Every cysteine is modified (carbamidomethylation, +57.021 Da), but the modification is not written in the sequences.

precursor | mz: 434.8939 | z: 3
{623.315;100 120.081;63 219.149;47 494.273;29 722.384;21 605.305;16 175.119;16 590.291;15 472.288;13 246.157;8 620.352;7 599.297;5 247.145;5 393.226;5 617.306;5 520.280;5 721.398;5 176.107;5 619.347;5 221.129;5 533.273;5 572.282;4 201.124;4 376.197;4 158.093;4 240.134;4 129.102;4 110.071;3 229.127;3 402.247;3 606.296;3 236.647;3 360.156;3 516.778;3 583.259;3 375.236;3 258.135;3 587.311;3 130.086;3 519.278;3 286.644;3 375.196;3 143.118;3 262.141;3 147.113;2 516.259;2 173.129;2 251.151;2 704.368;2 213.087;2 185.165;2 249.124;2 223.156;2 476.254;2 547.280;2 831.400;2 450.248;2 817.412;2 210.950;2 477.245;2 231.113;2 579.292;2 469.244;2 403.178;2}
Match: GSLVEGGIGGTEAR
Confidence: 99%
Not ruled out: none found
PTMs: none
Calculated mass: 1301.6575 Da
Mass error: +1.8 ppm
Intensity explained: 34%
Bonds covered: 8 of 13
Source protein: Low molecular weight antigen MTB12 (mtb12, P9WIN7)
Taxon: Mycobacterium tuberculosis
Measured neutral mass: 1301.660 Da
Order taken from the database: S2-E5, G6-I8
Peak assignments: 175.12 y1 | 246.16 y2 | 375.20 y3 | 476.25 y4 | 533.27 y5 | 590.29 y6 | 817.41 y9 | 623.32 y13++ | 158.09 y1-NH3 | 229.13 y2-NH3 | 258.14 y5-H2O++ | 572.28 y6-H2O | 286.64 y6-H2O++ | 240.13 b3-H2O

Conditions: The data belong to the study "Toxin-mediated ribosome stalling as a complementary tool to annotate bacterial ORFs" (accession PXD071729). Sample organism: Mycobacterium tuberculosis H37Rv. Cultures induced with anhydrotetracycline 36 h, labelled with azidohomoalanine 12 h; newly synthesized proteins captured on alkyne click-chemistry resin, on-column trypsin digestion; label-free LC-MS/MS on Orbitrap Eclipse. The digest was prepared with trypsin. Acquisition instrument: Orbitrap Eclipse.